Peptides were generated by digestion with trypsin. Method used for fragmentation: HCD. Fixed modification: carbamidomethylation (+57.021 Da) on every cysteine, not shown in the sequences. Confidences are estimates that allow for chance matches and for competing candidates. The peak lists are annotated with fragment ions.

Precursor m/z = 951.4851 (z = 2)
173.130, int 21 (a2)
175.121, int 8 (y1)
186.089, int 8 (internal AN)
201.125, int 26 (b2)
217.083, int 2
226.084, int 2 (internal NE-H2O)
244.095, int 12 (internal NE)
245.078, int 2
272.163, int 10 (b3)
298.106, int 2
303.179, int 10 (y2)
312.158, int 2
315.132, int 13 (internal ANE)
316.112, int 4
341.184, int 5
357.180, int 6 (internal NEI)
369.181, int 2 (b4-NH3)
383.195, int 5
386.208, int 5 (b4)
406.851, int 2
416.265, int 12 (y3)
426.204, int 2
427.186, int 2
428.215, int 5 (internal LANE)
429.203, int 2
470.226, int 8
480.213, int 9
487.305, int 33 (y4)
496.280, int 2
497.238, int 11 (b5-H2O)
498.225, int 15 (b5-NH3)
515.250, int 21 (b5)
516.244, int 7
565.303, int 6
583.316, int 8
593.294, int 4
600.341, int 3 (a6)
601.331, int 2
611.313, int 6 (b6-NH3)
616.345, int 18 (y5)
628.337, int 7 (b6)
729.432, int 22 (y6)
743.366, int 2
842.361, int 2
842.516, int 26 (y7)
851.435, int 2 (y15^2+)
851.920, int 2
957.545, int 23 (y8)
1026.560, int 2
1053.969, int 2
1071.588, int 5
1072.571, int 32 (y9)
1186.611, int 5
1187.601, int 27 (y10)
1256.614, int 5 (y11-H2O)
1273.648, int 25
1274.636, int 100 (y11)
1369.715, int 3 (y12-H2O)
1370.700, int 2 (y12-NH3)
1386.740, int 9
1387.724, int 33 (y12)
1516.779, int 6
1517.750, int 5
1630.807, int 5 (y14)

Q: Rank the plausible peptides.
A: SLANEISDN[+0.9840]DILEALQR
Reliability: 0.99
Could also be: none

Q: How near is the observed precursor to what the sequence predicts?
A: Theoretical m/z = 951.4762, thus error = +9.4 ppm.

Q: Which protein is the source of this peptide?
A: Coiled-coil domain-containing protein 27 (CCDC27, Q2M243), residues 601 to 617.